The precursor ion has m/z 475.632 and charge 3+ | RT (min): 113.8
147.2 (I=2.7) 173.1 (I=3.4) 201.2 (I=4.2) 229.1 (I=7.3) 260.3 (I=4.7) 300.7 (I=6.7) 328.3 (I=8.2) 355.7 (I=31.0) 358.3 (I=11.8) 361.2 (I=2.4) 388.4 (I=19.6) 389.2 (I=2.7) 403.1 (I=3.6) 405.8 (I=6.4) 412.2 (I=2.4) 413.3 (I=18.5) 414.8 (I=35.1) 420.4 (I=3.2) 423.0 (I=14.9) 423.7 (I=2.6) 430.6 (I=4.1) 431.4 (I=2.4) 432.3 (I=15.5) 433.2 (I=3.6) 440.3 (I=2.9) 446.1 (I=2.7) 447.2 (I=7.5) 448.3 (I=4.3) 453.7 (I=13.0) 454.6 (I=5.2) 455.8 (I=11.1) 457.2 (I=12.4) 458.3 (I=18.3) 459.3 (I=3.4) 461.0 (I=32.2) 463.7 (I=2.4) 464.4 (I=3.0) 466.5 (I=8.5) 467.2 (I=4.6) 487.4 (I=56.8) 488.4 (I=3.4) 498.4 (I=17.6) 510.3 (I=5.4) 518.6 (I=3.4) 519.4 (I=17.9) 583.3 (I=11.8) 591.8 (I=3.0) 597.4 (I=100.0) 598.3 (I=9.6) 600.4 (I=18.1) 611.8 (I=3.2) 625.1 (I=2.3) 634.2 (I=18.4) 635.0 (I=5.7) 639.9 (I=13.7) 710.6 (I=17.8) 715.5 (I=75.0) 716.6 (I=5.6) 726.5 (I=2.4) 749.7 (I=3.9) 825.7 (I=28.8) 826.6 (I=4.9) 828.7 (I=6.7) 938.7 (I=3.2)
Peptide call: RVLEVLDLVQLK, 99%
Calculated monoisotopic mass: 1423.8762 Da
Share of listed intensity explained: 70%
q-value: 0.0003
Neutral mass: 1423.874 Da
Peak annotations:
y1+ 147.2
y2+ 260.3
y3+ 388.4
y4+ 487.4
y5+ 600.4
y6+ 715.5
y6++ 358.3
y7+ 828.7
y7++ 414.8
y8++ 464.4
b4+ 498.4
b5+ 597.4
b6+ 710.6
b6++ 355.7
b7+ 825.7
b7++ 413.3
b8+ 938.7
b9++ 519.4
b10++ 583.3
b11++ 639.9
b8-H2O++ 461.0
y3+ isotope 389.2
y4+ isotope 488.4
b5+ isotope 598.3
y6+ isotope 716.6
b7+ isotope 826.6

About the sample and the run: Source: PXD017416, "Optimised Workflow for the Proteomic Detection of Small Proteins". The sample analysed here came from Bacillus subtilis subsp. subtilis str. 168. Sample conditions: strain: 168 trp+; material: cells; extract: Lys-C digest; method: LTQ Orbitrap Elite, CID. Fragmented by CID. The fragment scans are low resolution (about ±0.5 m/z).